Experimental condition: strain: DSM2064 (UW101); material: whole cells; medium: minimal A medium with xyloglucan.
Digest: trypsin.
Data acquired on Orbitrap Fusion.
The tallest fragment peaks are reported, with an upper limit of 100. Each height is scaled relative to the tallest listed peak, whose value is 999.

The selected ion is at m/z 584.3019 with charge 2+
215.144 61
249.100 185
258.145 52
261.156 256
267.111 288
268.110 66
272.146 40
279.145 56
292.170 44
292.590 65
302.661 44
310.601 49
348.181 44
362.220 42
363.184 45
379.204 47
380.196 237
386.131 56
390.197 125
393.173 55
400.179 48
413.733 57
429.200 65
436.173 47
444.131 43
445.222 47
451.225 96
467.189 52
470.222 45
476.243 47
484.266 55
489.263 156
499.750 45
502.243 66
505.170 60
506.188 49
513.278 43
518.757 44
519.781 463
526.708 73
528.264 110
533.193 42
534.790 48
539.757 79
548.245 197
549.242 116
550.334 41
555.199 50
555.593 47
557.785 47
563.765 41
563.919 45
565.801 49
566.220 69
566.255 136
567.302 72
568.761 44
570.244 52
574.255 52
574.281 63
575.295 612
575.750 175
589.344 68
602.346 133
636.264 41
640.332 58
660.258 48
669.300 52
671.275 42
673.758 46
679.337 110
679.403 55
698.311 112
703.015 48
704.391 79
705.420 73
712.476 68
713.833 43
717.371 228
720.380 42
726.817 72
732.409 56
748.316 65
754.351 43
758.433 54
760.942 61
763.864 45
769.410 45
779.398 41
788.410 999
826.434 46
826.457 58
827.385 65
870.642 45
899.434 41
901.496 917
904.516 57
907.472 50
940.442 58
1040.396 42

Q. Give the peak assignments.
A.
  261.156 y(3)+
  390.197 y(4)+
  489.263 y(5)+
  602.346 y(6)+
  717.371 y(7)+
  788.410 y(8)+
  901.496 y(9)+
  519.781 y(10)++
  267.111 b(2)+
  380.196 b(3)+
  451.225 b(4)+
  566.255 b(5)+
  679.337 b(6)+
  249.100 b(2)-H2O+
  548.245 b(5)-H2O+
  445.222 b(8)-H2O++
  502.243 b(10)-H2O++
  575.295 prec-H2O++

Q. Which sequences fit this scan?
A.
1. EHIADIVEGGK (99%)